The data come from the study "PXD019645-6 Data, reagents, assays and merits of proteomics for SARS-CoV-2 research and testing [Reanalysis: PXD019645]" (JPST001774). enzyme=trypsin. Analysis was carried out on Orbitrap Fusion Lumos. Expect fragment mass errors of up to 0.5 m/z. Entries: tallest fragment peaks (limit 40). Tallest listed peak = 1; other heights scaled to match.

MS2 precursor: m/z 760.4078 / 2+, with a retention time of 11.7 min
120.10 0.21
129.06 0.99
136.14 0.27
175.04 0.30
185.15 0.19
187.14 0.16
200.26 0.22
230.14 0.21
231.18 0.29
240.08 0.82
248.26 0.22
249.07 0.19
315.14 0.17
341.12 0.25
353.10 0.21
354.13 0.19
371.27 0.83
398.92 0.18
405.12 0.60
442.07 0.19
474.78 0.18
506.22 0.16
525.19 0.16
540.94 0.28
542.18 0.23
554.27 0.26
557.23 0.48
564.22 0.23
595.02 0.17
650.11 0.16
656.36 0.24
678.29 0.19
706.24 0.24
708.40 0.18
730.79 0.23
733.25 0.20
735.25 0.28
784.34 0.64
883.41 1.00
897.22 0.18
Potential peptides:
1) EKFTMVQVWPVR (99%)
Formula: C71H110N18O17S
Calculated mass: 1518.8017 Da
Error: -0.4 ppm
Share of listed intensity explained: 46%
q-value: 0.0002
Order taken from the database: E1-F3, P10-V11
Annotation:
120.10 0.21 imm. F
129.06 0.99 ?
136.14 0.27 ?
175.04 0.30 y1
185.15 0.19 ?
187.14 0.16 ?
200.26 0.22 ?
230.14 0.21 a2
231.18 0.29 ?
240.08 0.82 b2-H2O
248.26 0.22 ?
249.07 0.19 ?
315.14 0.17 ?
341.12 0.25 ?
353.10 0.21 y3-H2O
354.13 0.19 ?
371.27 0.83 y3
398.92 0.18 ?
405.12 0.60 b3
442.07 0.19 ?
474.78 0.18 ?
506.22 0.16 b4
525.19 0.16 ?
540.94 0.28 ?
542.18 0.23 ?
554.27 0.26 ?
557.23 0.48 y4
564.22 0.23 ?
595.02 0.17 ?
650.11 0.16 ?
656.36 0.24 y5
678.29 0.19 ?
706.24 0.24 ?
708.40 0.18 ?
730.79 0.23 ?
733.25 0.20 ?
735.25 0.28 ?
784.34 0.64 y6
883.41 1.00 y7
897.22 0.18 ?